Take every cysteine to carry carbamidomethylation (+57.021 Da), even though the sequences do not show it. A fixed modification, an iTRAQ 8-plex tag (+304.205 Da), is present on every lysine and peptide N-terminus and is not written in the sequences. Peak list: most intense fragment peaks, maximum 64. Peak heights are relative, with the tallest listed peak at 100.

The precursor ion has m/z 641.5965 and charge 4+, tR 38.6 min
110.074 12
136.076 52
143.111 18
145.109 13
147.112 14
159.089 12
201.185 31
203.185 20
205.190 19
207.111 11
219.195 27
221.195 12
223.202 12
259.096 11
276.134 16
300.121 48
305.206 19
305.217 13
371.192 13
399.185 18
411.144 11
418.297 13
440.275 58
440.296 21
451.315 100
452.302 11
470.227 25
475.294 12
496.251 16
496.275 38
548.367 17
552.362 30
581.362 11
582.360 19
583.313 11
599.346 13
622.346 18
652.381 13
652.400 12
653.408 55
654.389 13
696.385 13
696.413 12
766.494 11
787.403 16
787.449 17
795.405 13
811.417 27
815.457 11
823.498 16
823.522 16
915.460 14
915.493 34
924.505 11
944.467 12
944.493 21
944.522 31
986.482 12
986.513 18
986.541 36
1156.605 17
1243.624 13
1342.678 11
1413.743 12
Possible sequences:
- LYAYEPSDVALLLDNMK	90%
Modified residues: only the fixed ones
Precursor error: -11.5 ppm
Explained intensity: 32%
Bonds covered: 13 of 16
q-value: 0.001
Stretches of unproven order: P6-D8
Fragment assignments:
451.315,y(1)
136.076,Imm-Y
300.121,int. PSD
811.417,y(4)
470.227,int. PSDVA
944.493,b(5)
582.360,y(2)
1243.624,b(8)
652.381,y(9)-NH3++
418.297,b(1)
652.400,b(3)
1413.743,b(10)
696.413,y(3)
583.313,int. PSDVAL
924.505,y(5)
815.457,b(4)
1342.678,b(9)
581.362,b(2)

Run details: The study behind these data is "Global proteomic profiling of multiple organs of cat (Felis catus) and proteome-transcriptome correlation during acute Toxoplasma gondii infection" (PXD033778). The sample originates from Felis catus. Digest: trypsin. Which instrument? TripleTOF 5600.